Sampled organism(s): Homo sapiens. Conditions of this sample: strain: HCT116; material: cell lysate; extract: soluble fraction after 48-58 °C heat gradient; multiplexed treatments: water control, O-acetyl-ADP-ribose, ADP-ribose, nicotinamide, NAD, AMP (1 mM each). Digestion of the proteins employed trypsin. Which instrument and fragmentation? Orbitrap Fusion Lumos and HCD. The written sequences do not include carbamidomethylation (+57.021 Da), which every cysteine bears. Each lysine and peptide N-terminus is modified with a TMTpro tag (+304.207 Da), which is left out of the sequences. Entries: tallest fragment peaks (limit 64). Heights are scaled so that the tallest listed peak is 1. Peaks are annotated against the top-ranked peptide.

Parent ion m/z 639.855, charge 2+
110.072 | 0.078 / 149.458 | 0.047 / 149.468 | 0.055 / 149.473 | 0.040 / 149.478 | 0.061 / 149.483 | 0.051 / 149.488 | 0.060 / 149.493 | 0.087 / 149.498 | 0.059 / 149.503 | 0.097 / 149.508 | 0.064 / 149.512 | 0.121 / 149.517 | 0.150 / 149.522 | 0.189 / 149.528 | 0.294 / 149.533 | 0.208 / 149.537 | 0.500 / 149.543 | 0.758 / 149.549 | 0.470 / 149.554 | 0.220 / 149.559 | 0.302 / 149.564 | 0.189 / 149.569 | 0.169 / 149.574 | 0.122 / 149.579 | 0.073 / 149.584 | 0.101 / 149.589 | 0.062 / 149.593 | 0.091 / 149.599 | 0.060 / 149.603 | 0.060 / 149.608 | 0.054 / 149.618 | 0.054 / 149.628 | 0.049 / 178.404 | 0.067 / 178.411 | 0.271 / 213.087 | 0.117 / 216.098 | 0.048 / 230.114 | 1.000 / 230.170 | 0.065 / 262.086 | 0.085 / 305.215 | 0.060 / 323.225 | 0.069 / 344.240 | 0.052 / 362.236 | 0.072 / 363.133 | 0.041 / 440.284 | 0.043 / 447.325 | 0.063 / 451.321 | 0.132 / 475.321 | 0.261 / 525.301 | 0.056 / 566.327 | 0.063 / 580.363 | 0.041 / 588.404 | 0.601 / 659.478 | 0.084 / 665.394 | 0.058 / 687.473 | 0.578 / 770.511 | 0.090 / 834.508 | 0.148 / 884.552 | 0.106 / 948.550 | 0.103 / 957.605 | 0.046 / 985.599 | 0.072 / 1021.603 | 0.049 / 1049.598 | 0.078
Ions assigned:
y2 +PN	230.114
b1 +G	362.236
b2 +I	475.321
b3 +L	588.404
b4 +V	687.473
b5 +M[+15.9949]	834.508
b6 +N	948.550
b7 +T	1049.598
y2-NH3	213.087
b5-CH4SO	770.511
b6-CH4SO	884.552
b7-CH4SO	985.599
a2	447.325
a4	659.478
a7	1021.603
internal-M[+15.9949]NT	363.133
intact tag	305.215
Leading candidate: GILVM[+15.9949]NTPN
Reliability: 99%
PTMs: oxidation on M5 | Monoisotopic mass: 1277.6974 Da | Intensity explained: 37% | Bonds covered: 7 of 8 | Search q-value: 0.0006 | Protein match: D-3-phosphoglycerate dehydrogenase (PHGDH, O43175) | Measured neutral mass: 1277.695 Da | Cleavage: one end was not made by the enzyme | Residues the ladder does not order: P8-N9